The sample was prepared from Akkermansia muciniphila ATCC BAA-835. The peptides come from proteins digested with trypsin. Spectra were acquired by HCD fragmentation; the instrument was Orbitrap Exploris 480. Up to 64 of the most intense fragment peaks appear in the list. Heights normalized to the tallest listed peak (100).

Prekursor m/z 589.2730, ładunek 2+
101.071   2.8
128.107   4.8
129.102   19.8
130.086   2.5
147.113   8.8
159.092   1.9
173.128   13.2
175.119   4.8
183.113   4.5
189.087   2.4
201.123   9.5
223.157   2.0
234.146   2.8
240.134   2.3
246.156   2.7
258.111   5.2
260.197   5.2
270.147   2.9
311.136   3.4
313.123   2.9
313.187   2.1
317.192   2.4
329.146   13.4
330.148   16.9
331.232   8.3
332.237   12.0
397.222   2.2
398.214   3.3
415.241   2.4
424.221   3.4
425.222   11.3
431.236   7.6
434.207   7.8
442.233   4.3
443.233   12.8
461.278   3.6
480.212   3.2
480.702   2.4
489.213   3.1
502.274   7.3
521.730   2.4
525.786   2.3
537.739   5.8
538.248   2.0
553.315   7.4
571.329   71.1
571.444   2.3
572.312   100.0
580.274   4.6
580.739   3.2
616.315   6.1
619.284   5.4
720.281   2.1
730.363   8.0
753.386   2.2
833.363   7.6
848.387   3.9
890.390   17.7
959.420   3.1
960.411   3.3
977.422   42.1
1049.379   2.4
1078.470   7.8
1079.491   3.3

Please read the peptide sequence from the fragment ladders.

The 2+ precursor at m/z 589.2730 corresponds to a neutral mass of 1176.531 Da.

Stepping through the y ions from the C-terminus, beginning from water plus a proton (19.018):
y1 175.119: +156.101 = R
y2 246.156: +71.037 = A
y3 317.192: +71.036 = A
y4 431.236: +114.044 = N
y5 502.274: +71.038 = A
y6 616.315: +114.041 = N
y7 730.363: +114.048 = N
y8 833.363: +103.000 = C
y9 890.390: +57.027 = G
y10 977.422: +87.032 = S
y11 1078.470: +101.048 = T
Delta (MH+ - last y): 99.07 = V

Result: VTSGCNNANAAR, 1176.531 Da (calculated).

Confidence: firm, 99%
Peak annotations: 173.128 (a2), 175.119 (y1), 183.113 (b2-H2O), 201.123 (b2), 246.156 (y2), 270.147 (b3-H2O), 317.192 (y3), 431.236 (y4), 480.212 (y10-H2O^2), 480.702 (y10-NH3^2), 489.213 (y10^2), 502.274 (y5), 616.315 (y6), 730.363 (y7), 833.363 (y8), 890.390 (y9), 977.422 (y10), 1078.470 (y11)